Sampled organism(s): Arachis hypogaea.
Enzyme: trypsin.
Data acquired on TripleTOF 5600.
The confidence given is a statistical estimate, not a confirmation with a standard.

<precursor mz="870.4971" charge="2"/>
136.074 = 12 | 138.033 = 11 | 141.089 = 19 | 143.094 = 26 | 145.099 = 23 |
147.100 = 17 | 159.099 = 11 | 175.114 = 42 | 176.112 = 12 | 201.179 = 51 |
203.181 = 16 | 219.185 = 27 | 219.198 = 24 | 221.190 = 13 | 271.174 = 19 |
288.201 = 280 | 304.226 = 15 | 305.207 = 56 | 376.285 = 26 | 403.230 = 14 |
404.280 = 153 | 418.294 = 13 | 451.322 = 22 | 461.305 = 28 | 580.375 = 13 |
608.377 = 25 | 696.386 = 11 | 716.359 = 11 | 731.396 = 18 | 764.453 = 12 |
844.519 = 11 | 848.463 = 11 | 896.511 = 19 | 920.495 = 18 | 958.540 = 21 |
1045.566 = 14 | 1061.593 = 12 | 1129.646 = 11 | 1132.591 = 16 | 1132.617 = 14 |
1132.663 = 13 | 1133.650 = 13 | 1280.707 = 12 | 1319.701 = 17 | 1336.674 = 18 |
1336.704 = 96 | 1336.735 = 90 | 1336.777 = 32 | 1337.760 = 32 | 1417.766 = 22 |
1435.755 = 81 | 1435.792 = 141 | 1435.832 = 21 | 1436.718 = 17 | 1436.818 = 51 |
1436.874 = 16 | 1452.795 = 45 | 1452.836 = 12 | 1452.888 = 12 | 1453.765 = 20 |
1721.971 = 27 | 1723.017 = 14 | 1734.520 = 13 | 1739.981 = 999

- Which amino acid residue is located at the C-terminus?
  The residue is arginine (R).

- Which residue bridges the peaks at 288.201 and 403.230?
  Gap: 115.029 | Match: aspartate (D) | Residue mass: 115.027

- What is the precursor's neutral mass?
  M = (m/z − 1.00728) × 2 = 1738.980 Da.

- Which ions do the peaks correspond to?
  y2 at 288.201, b1 at 404.280, b11-NH3 at 1435.755, b10 at 1337.760, b2 at 461.305, a1 at 376.285, b3 at 608.377, y8 at 958.540, y2-NH3 at 271.174, y6 at 731.396, y12 at 1336.674, b10-H2O at 1319.701, y10 at 1132.591, y3 at 403.230, y9 at 1045.566, a3 at 580.375

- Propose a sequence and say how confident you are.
  1. (itraq8)-VGFSSNLNTLDLR (confident, 99%)